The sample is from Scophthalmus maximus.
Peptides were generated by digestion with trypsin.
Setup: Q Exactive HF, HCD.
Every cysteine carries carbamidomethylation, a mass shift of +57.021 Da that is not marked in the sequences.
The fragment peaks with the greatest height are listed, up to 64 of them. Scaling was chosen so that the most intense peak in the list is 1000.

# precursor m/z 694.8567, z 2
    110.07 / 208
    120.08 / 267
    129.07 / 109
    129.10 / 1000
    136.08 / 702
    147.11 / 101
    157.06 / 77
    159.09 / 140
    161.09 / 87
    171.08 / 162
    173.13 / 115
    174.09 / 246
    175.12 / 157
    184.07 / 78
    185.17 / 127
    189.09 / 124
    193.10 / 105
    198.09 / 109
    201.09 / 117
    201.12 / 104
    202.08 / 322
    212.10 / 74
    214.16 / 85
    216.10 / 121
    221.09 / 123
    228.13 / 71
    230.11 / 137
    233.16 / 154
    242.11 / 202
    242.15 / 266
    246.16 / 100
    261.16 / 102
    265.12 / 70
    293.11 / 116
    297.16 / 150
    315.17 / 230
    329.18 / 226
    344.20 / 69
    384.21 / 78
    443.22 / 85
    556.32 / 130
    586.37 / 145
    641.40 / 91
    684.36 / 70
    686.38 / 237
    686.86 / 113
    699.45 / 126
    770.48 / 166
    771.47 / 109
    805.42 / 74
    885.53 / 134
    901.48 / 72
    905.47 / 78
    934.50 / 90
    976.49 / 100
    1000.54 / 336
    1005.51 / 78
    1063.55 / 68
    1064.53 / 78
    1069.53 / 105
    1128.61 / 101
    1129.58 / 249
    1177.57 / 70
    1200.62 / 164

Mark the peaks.
161.09 a_2, 171.08 b_2-H2O, 175.12 y_1, 189.09 b_2, 242.11 b_3-H2O, 246.16 y_2, 586.37 y_5, 699.45 y_6, 770.48 y_7, 885.53 y_8, 1000.54 y_9, 1129.58 y_10, 1200.62 y_11

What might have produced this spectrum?
STAEDDALNLIAR
How sure: very high, 99%

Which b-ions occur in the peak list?
b2.